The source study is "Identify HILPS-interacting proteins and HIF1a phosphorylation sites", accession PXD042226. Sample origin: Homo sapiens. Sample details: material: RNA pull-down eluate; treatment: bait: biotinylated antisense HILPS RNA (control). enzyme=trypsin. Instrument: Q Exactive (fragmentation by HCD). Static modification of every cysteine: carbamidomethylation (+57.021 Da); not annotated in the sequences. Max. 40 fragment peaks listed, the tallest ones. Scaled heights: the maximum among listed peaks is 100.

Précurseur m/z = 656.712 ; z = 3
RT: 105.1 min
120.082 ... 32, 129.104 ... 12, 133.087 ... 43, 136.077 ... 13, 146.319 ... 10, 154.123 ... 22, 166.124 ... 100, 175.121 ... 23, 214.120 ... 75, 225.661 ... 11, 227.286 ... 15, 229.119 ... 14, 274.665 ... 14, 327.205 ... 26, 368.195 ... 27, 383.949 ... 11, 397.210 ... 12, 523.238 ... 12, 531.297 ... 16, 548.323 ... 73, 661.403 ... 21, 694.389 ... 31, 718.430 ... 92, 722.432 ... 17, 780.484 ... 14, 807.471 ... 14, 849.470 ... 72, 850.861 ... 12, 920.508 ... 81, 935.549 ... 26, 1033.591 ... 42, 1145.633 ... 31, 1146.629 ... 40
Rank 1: VNLPAAQLQIAMGIPLYR
Certainty: almost certain, 99%
Theoretical neutral mass: 1967.1026 Da
Backbone bonds with an ion: 11 of 17
Peptide ends: one end was not made by the enzyme
Marked peaks: [(718.430, "y6"), (920.508, "y8"), (214.120, "b2"), (548.323, "y4"), (849.470, "y7"), (1033.591, "y9"), (694.389, "b7"), (368.195, "int PAAQ"), (327.205, "b3"), (175.121, "y1"), (661.403, "y5"), (531.297, "y4-17"), (274.665, "y4(2+)"), (807.471, "b8"), (136.077, "Y immonium")]